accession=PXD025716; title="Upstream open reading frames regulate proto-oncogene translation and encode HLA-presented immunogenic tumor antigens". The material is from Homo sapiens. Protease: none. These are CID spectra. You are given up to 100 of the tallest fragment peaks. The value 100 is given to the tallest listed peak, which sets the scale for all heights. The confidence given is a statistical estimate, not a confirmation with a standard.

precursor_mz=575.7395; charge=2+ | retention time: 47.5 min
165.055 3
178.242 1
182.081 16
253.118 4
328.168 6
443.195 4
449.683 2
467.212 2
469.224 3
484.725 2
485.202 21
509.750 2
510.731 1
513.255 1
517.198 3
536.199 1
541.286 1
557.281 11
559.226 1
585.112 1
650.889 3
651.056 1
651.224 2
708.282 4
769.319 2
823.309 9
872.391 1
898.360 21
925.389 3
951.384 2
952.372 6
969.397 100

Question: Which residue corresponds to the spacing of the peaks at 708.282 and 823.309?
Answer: Observed difference: 115.027. Matching residue: aspartate (D). Residue mass: 115.027.

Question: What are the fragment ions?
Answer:
182.08: y1
253.12: y2
708.28: y6
823.31: y7
328.17: b3
443.20: b4
769.32: b7
898.36: b8
969.40: b9
951.38: b9-H2O
952.37: b9-NH3

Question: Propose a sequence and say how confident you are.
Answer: MPVDPDNEAY
Conf.: 98%

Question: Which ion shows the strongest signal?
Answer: That's b9 at m/z 969.397, in other words the first 9 residues (MPVDPDNEA), charge 1+.

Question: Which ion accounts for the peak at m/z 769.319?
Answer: The ion b7 accounts for m/z 769.319: the first 7 residues (MPVDPDN), charge 1+.

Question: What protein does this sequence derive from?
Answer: Alpha-synuclein (SNCA, P37840), residues 116 to 125.